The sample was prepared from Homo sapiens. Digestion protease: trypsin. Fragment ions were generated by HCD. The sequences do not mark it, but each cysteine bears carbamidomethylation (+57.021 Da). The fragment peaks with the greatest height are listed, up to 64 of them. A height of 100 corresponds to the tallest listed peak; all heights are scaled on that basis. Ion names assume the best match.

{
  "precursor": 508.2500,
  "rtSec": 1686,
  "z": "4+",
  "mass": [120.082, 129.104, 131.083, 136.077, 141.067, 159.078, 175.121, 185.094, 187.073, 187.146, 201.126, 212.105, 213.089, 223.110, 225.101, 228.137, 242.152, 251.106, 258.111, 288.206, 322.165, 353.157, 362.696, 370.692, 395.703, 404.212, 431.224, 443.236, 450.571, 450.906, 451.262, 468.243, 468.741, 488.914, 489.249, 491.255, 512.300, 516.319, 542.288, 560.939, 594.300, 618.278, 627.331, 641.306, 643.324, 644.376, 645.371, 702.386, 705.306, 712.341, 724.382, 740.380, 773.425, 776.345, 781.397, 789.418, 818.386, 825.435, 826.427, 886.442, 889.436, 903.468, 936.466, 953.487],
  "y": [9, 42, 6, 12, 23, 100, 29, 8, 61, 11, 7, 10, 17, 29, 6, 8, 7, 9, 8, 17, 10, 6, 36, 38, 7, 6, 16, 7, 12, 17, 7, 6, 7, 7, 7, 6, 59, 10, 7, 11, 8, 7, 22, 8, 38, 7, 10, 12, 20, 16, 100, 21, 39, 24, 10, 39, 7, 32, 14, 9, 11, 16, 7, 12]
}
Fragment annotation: y1 +R (175.121), y2 +L (288.206), y4 +SH (512.300), y5 +D (627.331), y6 +P (724.382), y6²⁺ (362.696), y7 +T (825.435), y8 +Q (953.487), y7-H2O²⁺ (404.212), y8-NH3 (936.466), y8-H2O²⁺ (468.243), y8-NH3²⁺ (468.741), y12-NH3²⁺ (712.341), immonium Y (136.077)
Best hit: (ac)-DLYRQMDLQTPDSHLR
Confidence in the match: 0.90
Elemental formula: C86H136N26O29S; Calculated mass: 2028.9687 Da; Explained intensity: 30%; Protein match: Pleckstrin homology domain-containing family O member 1 (PLEKHO1, Q53GL0); Organism: Homo sapiens; Order taken from the database: D1-L8, S13-H14